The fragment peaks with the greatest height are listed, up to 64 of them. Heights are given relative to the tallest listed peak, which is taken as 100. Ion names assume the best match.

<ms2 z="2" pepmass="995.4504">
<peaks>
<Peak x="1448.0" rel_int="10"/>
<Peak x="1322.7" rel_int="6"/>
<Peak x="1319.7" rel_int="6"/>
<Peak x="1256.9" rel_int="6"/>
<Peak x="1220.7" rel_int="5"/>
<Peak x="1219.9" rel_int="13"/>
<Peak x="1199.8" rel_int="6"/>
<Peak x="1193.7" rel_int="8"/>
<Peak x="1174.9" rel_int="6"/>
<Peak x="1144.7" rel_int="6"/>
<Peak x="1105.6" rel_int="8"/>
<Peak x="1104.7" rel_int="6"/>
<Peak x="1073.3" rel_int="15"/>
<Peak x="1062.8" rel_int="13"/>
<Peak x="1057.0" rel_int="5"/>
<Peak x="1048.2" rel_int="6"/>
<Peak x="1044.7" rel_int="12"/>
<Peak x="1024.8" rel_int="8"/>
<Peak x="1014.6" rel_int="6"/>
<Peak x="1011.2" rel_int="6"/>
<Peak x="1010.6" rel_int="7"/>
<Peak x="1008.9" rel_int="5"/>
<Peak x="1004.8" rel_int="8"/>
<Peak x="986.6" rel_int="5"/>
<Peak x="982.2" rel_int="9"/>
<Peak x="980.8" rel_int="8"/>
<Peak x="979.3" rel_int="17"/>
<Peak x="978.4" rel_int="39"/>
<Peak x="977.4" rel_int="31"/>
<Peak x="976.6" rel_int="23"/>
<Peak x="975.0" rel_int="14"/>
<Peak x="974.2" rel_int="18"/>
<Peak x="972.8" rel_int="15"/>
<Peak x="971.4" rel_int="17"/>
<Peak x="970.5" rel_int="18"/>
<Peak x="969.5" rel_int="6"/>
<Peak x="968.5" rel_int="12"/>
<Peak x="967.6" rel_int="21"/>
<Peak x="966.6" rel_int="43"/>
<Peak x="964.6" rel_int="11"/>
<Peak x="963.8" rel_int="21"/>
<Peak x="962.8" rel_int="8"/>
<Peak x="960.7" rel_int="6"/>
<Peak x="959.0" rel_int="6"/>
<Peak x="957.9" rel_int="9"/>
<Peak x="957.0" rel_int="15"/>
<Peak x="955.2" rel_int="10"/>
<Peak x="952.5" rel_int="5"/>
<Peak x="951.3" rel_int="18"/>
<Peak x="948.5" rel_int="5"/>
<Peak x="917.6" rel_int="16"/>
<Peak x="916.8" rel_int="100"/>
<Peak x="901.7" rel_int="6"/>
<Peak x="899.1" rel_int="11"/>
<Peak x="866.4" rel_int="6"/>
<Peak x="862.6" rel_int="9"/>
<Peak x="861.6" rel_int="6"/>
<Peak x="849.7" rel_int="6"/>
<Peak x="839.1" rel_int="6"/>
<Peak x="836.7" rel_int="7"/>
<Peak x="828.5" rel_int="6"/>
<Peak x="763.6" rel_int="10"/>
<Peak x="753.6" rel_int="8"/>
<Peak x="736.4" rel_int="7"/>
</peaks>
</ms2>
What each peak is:
916.8,y16++
976.6,y8
1219.9,y10
1448.0,y12
763.6,y6
862.6,y7
1105.6,y9
753.6,b8-H2O
1014.6,b10
1199.8,a12
1220.7,y10 isotope
Sequence: ASPASEDINENVEEEQTK
Assignment confidence: 90%
Alternative assignments: none in contention
Modified residues: none
Elemental formula: C80H128N22O37
Precursor error: +2.6 ppm
Backbone bonds with an ion: 7 of 17
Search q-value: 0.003
Order taken from the database: A1-S2, P3-E6, D7-I8, E13-K18

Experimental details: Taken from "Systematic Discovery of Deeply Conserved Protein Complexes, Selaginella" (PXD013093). The sample derives from Selaginella moellendorffii. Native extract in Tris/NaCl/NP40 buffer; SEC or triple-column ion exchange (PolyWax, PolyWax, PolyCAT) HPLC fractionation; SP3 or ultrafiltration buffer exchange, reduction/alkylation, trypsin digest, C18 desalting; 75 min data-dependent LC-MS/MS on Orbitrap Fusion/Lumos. Recorded for this sample: run type: fraction series; material: green tissue; extract: native protein extract, size exclusion chromatography; fraction: SEC fraction 04. Digestion enzyme: trypsin. What were the spectra measured on? Orbitrap Fusion Lumos. Expect fragment mass errors of up to 0.5 m/z.